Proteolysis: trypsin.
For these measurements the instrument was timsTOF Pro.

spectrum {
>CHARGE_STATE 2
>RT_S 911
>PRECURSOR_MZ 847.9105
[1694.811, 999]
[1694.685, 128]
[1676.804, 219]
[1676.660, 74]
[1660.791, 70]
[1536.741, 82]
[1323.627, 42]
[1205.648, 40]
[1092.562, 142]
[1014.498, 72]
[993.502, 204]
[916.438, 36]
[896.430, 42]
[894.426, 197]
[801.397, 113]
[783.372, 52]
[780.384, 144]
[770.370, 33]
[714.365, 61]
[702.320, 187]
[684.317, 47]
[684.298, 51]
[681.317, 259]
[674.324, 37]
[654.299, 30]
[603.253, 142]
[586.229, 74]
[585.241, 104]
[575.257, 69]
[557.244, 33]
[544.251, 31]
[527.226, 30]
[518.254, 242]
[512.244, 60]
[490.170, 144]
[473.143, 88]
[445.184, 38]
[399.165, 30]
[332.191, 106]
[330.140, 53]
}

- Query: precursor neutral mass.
  Result 1693.806 Da; calc: (m/z − 1.00728) × 2.

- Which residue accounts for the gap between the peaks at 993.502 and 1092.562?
  Between the peaks lies a gap of 99.060, matching valine (V), for which the residue mass is 99.068.

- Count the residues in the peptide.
  The peptide is 17 residues long.

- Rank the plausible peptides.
  SANGC[Carbamidomethyl]IVVNVYGEGAGK
P(correct): 99%

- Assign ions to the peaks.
  * 330.140 = b4
* 332.191 = y4
* 445.184 = int. NGC[Carbamidomethyl]I
* 473.143 = b5-17
* 490.170 = b5
* 518.254 = y6
* 575.257 = a6
* 585.241 = b6-18
* 586.229 = b6-17
* 603.253 = b6
* 674.324 = a7
* 681.317 = y7
* 702.320 = b7
* 780.384 = y8
* 783.372 = b8-18
* 894.426 = y9
* 993.502 = y10
* 1014.498 = b10
* 1092.562 = y11
* 1205.648 = y12
* 1536.741 = y15
* 1694.811 = parent

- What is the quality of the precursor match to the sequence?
  The m/z calculates to 847.9120, so the error is -1.7 ppm.